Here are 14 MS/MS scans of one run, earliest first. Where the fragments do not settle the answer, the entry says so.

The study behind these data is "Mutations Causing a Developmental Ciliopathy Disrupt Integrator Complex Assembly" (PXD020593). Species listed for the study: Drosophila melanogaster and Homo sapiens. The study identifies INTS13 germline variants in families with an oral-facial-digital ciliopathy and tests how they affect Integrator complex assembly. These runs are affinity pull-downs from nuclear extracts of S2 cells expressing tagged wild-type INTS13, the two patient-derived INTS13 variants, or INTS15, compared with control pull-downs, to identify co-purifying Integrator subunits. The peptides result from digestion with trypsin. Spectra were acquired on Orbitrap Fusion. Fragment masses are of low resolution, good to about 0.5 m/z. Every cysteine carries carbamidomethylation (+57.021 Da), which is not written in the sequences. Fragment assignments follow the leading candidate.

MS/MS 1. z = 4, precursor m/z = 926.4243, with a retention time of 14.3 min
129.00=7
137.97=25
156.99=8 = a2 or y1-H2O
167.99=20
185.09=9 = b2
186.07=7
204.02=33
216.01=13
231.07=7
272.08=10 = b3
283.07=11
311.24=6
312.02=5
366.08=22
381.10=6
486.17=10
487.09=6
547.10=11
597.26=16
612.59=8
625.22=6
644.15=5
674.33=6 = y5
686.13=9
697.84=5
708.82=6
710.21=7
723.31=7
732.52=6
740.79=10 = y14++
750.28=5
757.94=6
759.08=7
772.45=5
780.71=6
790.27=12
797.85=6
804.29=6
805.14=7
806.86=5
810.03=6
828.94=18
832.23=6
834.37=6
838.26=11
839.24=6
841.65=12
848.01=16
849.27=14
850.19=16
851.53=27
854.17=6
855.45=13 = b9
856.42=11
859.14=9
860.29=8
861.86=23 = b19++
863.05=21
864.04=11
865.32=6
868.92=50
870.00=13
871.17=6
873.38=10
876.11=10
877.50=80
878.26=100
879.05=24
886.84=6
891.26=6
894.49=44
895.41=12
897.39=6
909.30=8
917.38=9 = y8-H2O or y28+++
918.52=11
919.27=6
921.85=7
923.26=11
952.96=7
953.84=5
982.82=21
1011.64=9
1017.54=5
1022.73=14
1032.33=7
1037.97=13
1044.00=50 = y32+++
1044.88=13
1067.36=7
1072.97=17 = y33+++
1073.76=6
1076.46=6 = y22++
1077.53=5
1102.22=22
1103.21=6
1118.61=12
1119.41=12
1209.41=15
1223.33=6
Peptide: LASQSSPSPVDNHGSSGGGNSLSVSAVSSNSSSSHM(ox)QR
Match confidence: 98%
Close rivals: none

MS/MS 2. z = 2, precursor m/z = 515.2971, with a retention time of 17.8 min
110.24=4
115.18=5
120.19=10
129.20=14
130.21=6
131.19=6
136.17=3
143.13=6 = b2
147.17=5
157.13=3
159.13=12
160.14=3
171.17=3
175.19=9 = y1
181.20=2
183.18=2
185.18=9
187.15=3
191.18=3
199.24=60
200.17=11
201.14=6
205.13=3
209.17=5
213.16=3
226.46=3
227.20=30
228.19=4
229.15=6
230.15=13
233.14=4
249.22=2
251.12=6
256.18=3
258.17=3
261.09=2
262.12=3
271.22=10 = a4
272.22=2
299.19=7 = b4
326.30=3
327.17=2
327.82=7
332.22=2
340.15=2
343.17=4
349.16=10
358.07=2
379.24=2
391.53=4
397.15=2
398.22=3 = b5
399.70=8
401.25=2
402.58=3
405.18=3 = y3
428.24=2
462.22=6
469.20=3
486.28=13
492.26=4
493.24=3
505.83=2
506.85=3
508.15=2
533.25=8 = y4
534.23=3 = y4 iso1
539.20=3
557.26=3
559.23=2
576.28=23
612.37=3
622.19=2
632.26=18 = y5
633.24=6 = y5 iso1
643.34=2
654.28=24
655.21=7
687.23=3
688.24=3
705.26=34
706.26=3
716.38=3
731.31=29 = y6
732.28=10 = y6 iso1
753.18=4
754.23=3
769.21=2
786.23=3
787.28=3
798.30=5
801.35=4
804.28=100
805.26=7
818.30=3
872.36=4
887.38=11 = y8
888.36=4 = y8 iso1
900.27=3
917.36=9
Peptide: AAGVVVQMVR
Match confidence: 90%
Close rivals: none

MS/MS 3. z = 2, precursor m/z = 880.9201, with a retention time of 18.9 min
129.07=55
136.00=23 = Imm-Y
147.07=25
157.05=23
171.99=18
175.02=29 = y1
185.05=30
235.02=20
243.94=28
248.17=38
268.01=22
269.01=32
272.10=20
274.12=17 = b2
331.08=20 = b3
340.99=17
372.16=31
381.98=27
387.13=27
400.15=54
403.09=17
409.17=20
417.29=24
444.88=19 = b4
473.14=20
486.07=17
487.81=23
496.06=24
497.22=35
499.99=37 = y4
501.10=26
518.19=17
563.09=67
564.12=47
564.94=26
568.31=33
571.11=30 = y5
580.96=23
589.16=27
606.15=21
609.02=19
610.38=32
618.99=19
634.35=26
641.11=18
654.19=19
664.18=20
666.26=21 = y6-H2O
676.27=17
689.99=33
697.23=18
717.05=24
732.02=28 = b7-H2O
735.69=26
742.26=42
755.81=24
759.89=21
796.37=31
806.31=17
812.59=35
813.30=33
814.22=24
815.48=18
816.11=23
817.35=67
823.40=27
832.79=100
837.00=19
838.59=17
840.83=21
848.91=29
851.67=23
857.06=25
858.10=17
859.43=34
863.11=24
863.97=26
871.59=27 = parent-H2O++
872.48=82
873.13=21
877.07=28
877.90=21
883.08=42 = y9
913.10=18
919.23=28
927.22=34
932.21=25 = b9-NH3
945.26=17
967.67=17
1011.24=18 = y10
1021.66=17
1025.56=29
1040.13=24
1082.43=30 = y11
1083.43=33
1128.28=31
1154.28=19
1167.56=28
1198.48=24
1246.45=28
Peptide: LCGNAYAQAAGLAGHMR
Match confidence: 90%
Close rivals: none

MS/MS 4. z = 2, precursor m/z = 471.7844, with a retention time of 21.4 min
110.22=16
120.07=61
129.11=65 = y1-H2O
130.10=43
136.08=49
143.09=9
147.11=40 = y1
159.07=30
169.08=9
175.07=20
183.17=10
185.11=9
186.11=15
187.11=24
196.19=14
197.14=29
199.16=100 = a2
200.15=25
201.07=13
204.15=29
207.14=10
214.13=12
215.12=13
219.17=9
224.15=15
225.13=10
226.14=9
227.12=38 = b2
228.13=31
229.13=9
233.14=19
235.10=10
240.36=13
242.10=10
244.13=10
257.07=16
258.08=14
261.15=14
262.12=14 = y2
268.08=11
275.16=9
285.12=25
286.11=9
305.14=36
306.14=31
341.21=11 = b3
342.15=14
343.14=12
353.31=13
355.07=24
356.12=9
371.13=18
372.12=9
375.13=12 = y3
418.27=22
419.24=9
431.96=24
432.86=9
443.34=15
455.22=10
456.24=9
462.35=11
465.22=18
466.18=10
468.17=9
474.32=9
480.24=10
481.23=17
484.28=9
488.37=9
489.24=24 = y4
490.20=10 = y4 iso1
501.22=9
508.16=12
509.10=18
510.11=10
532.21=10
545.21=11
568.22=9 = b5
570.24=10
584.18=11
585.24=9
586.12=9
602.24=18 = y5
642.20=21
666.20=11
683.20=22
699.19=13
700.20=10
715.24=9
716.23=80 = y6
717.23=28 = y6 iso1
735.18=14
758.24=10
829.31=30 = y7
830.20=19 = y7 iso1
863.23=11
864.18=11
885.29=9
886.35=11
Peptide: LLNLNLDK
Match confidence: 99%
Close rivals: none

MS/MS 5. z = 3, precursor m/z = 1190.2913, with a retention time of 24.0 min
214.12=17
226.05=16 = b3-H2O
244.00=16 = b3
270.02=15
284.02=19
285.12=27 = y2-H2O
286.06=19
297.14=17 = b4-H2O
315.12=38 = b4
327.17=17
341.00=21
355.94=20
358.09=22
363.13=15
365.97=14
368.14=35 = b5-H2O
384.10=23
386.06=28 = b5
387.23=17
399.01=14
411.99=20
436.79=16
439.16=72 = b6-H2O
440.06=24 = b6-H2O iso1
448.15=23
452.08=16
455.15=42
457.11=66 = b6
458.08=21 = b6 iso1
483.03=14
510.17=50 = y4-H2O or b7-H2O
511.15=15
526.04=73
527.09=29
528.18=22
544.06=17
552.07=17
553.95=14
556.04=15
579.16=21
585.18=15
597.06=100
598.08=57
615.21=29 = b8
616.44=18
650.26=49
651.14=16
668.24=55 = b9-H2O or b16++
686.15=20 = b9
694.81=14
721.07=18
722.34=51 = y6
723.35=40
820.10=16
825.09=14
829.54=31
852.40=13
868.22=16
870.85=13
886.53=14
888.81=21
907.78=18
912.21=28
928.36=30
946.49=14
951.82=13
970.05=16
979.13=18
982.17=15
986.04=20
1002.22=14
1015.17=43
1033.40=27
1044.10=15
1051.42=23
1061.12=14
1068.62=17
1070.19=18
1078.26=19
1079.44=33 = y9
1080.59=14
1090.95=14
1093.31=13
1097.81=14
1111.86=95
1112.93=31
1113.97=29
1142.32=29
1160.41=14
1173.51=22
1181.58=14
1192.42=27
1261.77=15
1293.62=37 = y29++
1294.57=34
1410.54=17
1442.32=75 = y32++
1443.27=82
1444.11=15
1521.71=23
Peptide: ATAAAAASAPAEPAAIVSGSGAAAGGGAAAAVPM(ox)LPPKPQR
Match confidence: 85%
Close rivals: none

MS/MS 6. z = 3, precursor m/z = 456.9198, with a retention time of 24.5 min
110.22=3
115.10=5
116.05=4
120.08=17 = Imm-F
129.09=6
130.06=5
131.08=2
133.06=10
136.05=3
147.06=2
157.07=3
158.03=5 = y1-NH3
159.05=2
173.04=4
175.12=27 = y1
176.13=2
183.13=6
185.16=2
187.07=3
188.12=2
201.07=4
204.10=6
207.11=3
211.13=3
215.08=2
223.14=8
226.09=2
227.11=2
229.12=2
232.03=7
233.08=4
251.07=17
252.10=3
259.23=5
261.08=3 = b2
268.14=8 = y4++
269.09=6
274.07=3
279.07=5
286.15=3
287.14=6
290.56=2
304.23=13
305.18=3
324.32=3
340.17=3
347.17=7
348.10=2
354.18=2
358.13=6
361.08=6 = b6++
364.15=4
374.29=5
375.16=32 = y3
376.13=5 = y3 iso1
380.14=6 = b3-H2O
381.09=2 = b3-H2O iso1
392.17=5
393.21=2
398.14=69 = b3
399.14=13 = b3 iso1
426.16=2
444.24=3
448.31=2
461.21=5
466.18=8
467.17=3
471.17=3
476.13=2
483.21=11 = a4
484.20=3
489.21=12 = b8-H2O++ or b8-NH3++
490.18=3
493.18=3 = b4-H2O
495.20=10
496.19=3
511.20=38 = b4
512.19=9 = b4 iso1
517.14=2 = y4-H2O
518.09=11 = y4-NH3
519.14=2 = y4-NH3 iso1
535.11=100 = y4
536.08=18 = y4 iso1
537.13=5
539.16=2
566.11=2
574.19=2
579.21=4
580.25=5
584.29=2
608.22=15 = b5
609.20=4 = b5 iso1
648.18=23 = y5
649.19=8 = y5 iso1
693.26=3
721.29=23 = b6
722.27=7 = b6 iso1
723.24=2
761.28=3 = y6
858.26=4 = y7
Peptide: FIHIPLICAER
Match confidence: 99%
Close rivals: none

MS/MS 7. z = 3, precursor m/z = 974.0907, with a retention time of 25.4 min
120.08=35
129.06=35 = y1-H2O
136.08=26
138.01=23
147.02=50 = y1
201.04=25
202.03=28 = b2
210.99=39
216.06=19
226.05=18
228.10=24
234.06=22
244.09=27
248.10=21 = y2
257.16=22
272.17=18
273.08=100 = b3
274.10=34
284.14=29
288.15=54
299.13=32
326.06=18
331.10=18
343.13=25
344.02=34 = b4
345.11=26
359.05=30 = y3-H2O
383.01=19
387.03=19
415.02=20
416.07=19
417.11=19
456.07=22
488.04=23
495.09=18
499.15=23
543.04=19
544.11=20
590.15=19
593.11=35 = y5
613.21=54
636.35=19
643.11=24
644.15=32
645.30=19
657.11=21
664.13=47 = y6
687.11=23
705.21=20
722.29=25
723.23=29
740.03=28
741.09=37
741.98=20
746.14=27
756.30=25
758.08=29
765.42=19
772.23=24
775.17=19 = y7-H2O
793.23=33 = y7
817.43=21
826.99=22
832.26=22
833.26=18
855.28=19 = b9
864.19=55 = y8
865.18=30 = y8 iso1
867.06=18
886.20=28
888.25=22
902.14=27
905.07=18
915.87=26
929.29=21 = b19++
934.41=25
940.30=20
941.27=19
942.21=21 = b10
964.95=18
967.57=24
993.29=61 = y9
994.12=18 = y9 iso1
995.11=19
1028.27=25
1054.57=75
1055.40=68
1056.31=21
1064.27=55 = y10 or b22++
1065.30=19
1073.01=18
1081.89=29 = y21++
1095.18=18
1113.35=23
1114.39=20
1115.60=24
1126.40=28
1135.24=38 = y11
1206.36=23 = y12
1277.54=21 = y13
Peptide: SNAAPVSMPSLDDDNEAAAAEAEASEETK
Match confidence: 99%
Close rivals: none

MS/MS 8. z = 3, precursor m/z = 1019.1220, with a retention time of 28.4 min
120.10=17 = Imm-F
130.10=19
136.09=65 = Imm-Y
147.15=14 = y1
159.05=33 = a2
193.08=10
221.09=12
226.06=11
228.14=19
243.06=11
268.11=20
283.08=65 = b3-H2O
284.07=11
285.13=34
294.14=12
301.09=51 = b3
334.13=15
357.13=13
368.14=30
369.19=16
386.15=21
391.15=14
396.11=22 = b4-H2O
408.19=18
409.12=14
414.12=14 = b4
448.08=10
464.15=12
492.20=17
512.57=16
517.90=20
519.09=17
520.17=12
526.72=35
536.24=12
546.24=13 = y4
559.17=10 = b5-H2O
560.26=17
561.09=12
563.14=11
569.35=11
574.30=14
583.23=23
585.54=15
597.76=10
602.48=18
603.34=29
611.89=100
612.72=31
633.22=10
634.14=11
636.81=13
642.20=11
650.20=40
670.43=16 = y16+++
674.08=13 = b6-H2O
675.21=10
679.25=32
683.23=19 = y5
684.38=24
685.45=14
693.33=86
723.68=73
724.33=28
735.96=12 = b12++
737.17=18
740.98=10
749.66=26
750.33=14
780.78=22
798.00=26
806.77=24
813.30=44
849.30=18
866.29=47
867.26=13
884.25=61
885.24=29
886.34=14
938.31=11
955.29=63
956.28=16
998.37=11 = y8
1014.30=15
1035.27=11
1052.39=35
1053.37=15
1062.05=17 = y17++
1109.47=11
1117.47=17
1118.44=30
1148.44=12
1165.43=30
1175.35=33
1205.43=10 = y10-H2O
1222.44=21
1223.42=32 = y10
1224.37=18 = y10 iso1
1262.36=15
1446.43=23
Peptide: EGNLYDIQNMYENTFPQISDHHFDK
Match confidence: 99%
Close rivals: none

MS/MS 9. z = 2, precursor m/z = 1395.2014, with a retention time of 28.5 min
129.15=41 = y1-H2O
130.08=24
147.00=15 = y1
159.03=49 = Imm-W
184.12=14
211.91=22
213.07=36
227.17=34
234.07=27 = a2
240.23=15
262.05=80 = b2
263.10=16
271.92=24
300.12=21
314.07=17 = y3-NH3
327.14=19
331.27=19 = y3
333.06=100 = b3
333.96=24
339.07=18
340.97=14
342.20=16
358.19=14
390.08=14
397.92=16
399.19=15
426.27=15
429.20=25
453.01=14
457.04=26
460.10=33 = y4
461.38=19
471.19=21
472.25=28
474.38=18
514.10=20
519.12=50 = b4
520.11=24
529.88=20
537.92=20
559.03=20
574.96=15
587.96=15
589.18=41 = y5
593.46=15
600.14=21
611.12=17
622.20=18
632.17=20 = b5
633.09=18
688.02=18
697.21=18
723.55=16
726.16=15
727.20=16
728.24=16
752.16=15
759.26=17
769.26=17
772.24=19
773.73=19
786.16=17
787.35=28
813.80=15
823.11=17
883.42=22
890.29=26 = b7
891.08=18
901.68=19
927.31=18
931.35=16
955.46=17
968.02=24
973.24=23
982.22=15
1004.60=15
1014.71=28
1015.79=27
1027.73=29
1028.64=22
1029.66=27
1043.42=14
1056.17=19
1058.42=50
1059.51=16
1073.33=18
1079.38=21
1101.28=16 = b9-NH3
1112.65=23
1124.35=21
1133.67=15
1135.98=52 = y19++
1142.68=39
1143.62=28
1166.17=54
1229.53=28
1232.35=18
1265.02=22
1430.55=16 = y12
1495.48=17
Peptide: NFAWIEENNIKPFEGPWKEELAK
Match confidence: 99%
Close rivals: none

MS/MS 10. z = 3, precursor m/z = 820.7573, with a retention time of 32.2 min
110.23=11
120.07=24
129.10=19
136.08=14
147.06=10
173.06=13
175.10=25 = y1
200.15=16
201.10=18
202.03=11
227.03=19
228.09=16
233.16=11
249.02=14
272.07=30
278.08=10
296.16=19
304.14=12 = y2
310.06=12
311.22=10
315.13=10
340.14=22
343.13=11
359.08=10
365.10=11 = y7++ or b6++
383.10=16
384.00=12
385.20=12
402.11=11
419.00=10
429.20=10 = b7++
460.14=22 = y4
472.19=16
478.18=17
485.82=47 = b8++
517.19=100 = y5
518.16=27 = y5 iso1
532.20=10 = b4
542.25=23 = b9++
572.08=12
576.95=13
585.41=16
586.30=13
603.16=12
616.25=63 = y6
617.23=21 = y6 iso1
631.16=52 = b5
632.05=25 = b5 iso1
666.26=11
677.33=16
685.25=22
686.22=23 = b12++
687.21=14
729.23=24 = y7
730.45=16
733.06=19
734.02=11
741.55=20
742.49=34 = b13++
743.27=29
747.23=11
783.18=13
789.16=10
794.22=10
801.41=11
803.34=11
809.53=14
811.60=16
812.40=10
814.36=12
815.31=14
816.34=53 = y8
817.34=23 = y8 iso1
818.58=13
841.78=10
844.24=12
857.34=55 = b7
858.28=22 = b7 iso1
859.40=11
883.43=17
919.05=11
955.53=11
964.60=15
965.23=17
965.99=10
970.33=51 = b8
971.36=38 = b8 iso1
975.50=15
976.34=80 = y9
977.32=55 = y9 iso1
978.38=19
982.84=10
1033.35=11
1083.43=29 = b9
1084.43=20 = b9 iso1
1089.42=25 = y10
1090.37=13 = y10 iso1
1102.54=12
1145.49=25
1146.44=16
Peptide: RIDM(ox)VPELLSSNLCSLVGGVER
Match confidence: 99%
Close rivals: none

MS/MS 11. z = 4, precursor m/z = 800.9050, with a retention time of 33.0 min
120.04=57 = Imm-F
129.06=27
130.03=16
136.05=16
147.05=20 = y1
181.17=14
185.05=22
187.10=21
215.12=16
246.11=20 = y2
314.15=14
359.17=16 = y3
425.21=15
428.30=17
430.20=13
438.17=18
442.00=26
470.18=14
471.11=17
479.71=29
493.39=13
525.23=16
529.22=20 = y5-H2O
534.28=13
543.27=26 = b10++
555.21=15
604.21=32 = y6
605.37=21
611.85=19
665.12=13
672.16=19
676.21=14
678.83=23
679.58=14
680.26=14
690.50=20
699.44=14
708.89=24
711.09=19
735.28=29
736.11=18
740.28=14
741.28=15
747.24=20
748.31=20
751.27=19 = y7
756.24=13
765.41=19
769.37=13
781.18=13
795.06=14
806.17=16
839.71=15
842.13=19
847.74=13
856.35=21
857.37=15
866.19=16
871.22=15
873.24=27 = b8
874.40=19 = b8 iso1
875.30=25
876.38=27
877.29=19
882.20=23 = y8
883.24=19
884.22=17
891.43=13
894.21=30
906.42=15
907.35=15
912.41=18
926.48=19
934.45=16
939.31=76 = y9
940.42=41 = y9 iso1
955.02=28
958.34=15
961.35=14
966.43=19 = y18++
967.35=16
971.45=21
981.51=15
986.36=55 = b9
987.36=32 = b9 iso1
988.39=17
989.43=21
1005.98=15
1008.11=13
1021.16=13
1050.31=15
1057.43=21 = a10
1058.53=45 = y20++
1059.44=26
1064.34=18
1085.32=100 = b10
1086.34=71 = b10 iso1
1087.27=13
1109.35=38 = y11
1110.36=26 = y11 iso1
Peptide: SNTLADRDIVPSEQTFGFLGLGMM(ox)GSTIVK
Match confidence: 50%
Close rivals: SNTLADRDIVPSEQTFGFLGLGM(ox)MGSTIVK - 35%
These differ only in where the modification sits.

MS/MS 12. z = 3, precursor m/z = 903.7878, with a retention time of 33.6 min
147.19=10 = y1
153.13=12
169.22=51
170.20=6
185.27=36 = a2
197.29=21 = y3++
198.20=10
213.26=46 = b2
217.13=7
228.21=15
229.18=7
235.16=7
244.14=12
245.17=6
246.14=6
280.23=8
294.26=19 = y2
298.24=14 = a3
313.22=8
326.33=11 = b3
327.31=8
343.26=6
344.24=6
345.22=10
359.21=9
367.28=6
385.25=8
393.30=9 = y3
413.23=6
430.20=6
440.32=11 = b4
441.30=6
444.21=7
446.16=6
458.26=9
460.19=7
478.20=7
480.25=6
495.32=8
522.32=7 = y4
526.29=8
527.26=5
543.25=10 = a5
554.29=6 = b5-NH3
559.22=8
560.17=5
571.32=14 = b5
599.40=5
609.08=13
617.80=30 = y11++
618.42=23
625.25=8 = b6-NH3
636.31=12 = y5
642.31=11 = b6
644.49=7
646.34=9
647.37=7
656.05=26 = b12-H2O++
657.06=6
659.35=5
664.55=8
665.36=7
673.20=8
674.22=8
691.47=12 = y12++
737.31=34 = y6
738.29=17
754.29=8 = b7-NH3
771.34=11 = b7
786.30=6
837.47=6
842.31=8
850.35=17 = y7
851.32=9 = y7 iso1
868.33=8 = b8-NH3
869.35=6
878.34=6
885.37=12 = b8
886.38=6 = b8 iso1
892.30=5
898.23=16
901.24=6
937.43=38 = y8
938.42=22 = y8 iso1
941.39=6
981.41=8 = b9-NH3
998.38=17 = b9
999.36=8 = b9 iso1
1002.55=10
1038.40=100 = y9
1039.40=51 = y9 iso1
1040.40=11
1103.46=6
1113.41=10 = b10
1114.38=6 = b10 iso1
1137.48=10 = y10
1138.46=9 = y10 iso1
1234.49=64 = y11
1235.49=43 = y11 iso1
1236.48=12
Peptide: LVLNMAENLDQSM(ox)PVTSITNEVFK
Match confidence: 99%
Close rivals: none

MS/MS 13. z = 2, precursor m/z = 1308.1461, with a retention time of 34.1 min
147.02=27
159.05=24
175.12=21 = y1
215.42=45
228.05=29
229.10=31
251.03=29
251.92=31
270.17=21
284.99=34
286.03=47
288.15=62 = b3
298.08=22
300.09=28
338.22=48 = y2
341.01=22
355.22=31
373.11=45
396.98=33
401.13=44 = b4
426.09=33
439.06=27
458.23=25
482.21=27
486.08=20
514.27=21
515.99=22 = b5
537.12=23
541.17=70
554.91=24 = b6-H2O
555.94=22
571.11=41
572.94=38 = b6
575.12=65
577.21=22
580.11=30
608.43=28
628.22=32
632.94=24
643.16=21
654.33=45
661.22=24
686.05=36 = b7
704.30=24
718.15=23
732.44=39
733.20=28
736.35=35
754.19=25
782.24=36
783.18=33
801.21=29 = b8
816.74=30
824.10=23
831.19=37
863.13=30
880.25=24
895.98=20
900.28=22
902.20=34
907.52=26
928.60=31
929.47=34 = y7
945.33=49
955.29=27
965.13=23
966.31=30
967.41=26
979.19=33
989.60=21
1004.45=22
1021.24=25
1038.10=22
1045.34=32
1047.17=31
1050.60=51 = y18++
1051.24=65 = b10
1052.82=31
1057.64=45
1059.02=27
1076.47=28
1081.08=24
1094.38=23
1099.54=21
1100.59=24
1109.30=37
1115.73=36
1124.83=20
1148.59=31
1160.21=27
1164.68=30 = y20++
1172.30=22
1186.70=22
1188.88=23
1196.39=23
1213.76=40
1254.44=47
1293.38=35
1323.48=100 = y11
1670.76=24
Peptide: SEALDGIDYSKIPLALEEGFEYR
Match confidence: 98%
Close rivals: none

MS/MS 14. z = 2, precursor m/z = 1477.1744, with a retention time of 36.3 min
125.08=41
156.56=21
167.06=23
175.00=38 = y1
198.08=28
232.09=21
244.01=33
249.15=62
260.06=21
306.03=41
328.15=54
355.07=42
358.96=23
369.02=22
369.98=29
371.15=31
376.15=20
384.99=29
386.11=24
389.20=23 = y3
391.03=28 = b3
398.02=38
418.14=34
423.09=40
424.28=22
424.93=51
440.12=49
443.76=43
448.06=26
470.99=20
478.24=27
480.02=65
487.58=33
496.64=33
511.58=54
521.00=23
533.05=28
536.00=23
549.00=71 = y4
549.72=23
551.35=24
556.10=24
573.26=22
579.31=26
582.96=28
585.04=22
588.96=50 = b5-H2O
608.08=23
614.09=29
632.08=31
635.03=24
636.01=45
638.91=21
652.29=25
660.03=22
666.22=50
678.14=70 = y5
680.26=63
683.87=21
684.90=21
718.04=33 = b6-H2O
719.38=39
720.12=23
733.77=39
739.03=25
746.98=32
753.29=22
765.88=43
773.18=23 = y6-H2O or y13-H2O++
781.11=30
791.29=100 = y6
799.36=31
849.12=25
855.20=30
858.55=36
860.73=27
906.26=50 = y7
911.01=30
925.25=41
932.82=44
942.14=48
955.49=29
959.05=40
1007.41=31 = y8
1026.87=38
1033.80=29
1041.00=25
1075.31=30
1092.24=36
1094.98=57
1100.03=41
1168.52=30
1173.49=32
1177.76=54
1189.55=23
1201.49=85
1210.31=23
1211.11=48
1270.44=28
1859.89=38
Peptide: TECSEEQLNAIDQLIDSTDLECTLR
Match confidence: 90%
Close rivals: none